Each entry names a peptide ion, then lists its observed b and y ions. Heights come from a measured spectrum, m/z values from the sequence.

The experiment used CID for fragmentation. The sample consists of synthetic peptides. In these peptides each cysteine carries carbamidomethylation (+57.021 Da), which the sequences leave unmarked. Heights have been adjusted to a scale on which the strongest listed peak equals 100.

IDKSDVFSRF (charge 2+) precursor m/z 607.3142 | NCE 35
	229.12 <3> [b2]
	280.14 <2> [b5++]
	322.19 <4> [y2]
	328.18 <3> [y5++]
	357.21 <8> [b3]
	403.21 <2> [b7++]
	409.22 <13> [y3]
	429.21 <4> [y7++]
	444.25 <14> [b4]
	446.72 <3> [b8++]
	493.26 <100> [y8++]
	524.77 <78> [b9++]
	550.77 <58> [y9++]
	556.29 <45> [y4]
	559.27 <19> [b5]
	655.36 <33> [y5]
	658.34 <16> [b6]
	770.38 <38> [y6]
	805.41 <7> [b7]
	857.42 <89> [y7]
	892.44 <2> [b8]
	985.51 <9> [y8]
	1048.54 <6> [b9]
	1100.54 <3> [y9]

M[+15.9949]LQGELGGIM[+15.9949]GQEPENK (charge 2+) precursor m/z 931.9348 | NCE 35
	261.13 <2> [b2]
	389.19 <11> [b3]
	390.20 <3> [y3]
	446.21 <2> [b4]
	474.71 <1> [y8++]
	487.25 <87> [y4]
	559.76 <3> [y10++]
	575.25 <13> [b5]
	616.29 <27> [y5]
	688.33 <20> [b6]
	709.34 <1> [y13++]
	737.85 <3> [y14++]
	744.35 <5> [y6]
	745.35 <11> [b7]
	801.37 <55> [y7]
	802.38 <30> [b8]
	858.42 <4> [y16++]
	915.46 <30> [b9]
	948.41 <43> [y8]
	1061.49 <10> [y9]
	1062.50 <24> [b10]
	1118.51 <34> [y10]
	1119.52 <14> [b11]
	1175.54 <100> [y11]
	1247.58 <24> [b12]
	1288.62 <43> [y12]
	1376.62 <87> [b13]
	1417.66 <7> [y13]
	1473.67 <1> [b14]
	1474.68 <35> [y14]
	1602.71 <13> [b15]
	1716.76 <4> [b16]

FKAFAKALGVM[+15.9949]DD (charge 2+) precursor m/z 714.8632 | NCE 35
	249.07 <3> [y2]
	276.17 <30> [b2]
	347.21 <14> [b3]
	396.11 <41> [y3]
	467.78 <2> [b9++]
	468.23 <2> [y9++]
	494.28 <14> [b4]
	495.18 <9> [y4]
	517.31 <9> [b10++]
	541.76 <4> [y10++]
	552.20 <30> [y5]
	565.31 <23> [b5]
	577.28 <4> [y11++]
	590.83 <35> [b11++]
	641.33 <19> [y12++]
	648.34 <95> [b12++]
	665.28 <28> [y6]
	693.41 <35> [b6]
	736.32 <20> [y7]
	764.45 <14> [b7]
	864.41 <28> [y8]
	877.53 <87> [b8]
	934.55 <11> [b9]
	935.45 <50> [y9]
	1033.62 <58> [b10]
	1082.52 <43> [y10]
	1153.56 <100> [y11]
	1180.65 <4> [b11]

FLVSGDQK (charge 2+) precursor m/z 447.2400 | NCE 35
	261.16 <44> [b2]
	275.17 <7> [y2]
	317.16 <2> [y6++]
	360.23 <12> [b3]
	534.25 <36> [y5]
	619.31 <8> [b6]
	633.32 <100> [y6]
	746.40 <3> [y7]
	747.37 <2> [b7]

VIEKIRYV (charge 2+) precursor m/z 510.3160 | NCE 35
	213.16 <26> [b2]
	281.15 <6> [y2]
	339.72 <6> [y5++]
	342.20 <7> [b3]
	370.24 <11> [b6++]
	404.24 <35> [y6++]
	437.25 <31> [y3]
	451.78 <35> [b7++]
	460.78 <100> [y7++]
	470.30 <5> [b4]
	550.33 <56> [y4]
	583.38 <7> [b5]
	678.43 <47> [y5]
	739.48 <7> [b6]
	807.47 <98> [y6]
	902.55 <2> [b7]
	920.56 <4> [y7]